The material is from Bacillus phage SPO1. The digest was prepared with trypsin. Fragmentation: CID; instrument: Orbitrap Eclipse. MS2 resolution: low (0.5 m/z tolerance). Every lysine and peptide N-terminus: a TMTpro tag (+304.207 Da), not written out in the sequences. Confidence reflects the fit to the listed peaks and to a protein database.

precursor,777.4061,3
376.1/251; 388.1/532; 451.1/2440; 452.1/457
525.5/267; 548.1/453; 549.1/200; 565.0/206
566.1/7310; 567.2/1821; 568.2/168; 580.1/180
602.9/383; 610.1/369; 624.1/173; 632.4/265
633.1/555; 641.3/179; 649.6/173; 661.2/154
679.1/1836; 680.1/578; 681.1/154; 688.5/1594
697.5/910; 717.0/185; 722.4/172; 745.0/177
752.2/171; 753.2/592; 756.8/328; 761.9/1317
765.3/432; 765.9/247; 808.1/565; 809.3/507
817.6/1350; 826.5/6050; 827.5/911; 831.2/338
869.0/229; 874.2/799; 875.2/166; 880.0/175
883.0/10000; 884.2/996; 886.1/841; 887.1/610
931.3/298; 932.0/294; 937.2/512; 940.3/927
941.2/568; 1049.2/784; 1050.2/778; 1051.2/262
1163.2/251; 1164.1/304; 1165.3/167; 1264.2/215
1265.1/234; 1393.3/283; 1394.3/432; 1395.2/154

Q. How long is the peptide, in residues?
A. 14 residues.

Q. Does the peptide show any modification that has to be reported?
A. No modification to report.

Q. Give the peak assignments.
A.
451.1 y1 +K
566.1 y2 +D
679.1 y3 +I
808.1 y4 +E
937.2 y5 +E
376.1 b1 +A
610.1 b3 +SF
886.1 b5 +YL
1163.2 b7 +YN
1393.3 b9 +TE
697.5 b9²⁺
761.9 b10²⁺ +E
826.5 b11²⁺ +E
883.0 b12²⁺ +I
940.3 b13²⁺ +D
548.1 y2-H2O
931.3 b13-H2O²⁺
688.5 b9-H2O²⁺ or b9-NH3²⁺
817.6 b11-H2O²⁺ or b11-NH3²⁺
452.1 y1 13C
567.2 y2 13C
680.1 y3 13C
887.1 b5 13C

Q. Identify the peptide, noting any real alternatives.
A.
1. ASFYLYNTEEEIDK: near certain, 99%

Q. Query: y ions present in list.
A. y1, y2, y3, y4 and y5.

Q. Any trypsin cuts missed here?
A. No site was missed.

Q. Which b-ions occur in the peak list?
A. b1, b3, b5, b7, b9, b10, b11, b12 and b13.